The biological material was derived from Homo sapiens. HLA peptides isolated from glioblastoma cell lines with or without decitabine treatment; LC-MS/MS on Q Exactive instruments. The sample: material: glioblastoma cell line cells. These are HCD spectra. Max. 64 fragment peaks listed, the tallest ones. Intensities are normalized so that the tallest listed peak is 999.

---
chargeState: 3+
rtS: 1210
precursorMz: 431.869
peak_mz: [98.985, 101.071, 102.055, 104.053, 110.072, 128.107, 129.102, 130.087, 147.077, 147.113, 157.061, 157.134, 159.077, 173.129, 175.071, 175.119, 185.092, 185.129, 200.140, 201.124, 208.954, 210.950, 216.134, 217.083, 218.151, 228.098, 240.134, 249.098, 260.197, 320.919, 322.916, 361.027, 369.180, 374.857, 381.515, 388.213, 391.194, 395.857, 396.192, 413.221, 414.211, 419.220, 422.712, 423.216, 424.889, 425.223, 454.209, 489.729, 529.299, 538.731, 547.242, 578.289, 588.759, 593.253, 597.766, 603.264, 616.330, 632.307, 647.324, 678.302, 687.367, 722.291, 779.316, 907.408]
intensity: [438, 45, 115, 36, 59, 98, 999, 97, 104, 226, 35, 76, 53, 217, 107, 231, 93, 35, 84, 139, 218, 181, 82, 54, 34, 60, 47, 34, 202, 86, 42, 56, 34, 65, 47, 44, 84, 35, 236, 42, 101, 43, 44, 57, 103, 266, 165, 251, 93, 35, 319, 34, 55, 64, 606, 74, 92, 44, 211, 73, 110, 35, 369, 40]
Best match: VTDAKGESDTDR (99%)
Calculated mass: 1292.5844 Da; Cleavages seen: 9 of 11; Taxon: Homo sapiens
Fragment annotation: 175.119 (y1+); 391.194 (y3+); 593.253 (y5+); 722.291 (y6+); 779.316 (y7+); 907.408 (y8+); 454.209 (y8++); 489.729 (y9++); 547.242 (y10++); 597.766 (y11++); 201.124 (b2+); 538.731 (y10-NH3++); 588.759 (y11-H2O++); 369.180 (b4-H2O+); 173.129 (a2+); 102.055 (E immonium)